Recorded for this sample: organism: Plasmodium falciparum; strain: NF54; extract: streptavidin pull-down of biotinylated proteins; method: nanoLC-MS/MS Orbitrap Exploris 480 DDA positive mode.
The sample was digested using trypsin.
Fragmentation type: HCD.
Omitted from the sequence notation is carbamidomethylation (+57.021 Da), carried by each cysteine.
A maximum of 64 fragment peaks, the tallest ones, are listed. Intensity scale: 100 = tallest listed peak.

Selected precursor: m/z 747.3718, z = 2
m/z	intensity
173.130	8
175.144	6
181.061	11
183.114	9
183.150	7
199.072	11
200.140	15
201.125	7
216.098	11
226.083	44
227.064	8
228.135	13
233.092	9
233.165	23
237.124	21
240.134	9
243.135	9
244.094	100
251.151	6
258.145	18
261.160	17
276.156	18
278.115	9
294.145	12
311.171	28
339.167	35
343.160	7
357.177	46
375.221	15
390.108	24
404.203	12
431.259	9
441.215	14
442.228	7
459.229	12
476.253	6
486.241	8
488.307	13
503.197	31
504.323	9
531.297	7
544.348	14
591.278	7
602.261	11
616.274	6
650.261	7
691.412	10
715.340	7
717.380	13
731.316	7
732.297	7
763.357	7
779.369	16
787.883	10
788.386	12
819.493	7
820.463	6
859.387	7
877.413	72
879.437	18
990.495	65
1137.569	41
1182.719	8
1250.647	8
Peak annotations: 276.16 -> y2 +EK | 375.22 -> y3 +V | 488.31 -> y4 +L | 717.38 -> y6 +ND | 877.41 -> y7 +C | 990.50 -> y8 +I | 1137.57 -> y9 +F | 1250.65 -> y10 +L | 244.09 -> b2 +EN | 357.18 -> b3 +L | 258.15 -> y2-H2O | 226.08 -> b2-H2O | 227.06 -> b2-NH3 | 339.17 -> b3-H2O | 486.24 -> b4-H2O | 216.10 -> a2 | 200.14 -> NL-CO internal | 228.14 -> NL internal | 233.17 -> LF-CO internal | 261.16 -> LF internal | 343.16 -> NDL internal | 390.11 -> CND internal | 442.23 -> NDLV internal | 503.20 -> ICND internal
Match: ENLFICNDLVEK [99%]
PTMs: only the fixed ones
Chemical formula: C65H104N16O22S
Calculated mass: 1492.7232 Da
Error: +3.9 ppm
Explained intensity: 62%
Bond coverage: 8 of 11